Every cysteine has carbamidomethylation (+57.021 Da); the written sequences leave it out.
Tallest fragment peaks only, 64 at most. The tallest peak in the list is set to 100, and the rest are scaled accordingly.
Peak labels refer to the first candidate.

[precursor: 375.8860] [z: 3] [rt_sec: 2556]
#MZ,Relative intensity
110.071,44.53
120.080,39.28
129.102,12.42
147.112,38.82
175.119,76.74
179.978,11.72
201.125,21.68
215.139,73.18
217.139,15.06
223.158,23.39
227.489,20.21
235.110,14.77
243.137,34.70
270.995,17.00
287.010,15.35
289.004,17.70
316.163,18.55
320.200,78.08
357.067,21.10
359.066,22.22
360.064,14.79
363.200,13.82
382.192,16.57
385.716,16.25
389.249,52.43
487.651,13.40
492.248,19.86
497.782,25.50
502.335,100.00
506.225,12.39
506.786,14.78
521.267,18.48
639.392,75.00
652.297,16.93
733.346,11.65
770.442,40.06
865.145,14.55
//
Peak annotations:
110.071,H immonium
175.119,y_1+
215.139,a_2+
243.137,b_2+
320.200,y_5++
382.192,LMH internal
385.716,y_6++
389.249,y_3+
497.782,y_8-H2O++
502.335,y_4+
506.786,y_8++
639.392,y_5+
770.442,y_6+
Sequences that fit:
* LELMHILTR: very strong, 99%
Mods: none
Formula: C50H88N14O13S
Calculated monoisotopic mass: 1124.6376 Da
Share of listed intensity explained: 59%
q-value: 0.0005
From protein: Caspase-3 (CASP3, Q08DY9)
Location: 230-238
Species: Bos taurus
Observed mass: 1124.636 Da
Order taken from the database: L7-T8

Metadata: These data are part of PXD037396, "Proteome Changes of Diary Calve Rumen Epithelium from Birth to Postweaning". The analysed material came from Bos taurus. The proteins had been digested by trypsin. Fragmentation by HCD; spectra measured on Q Exactive HF.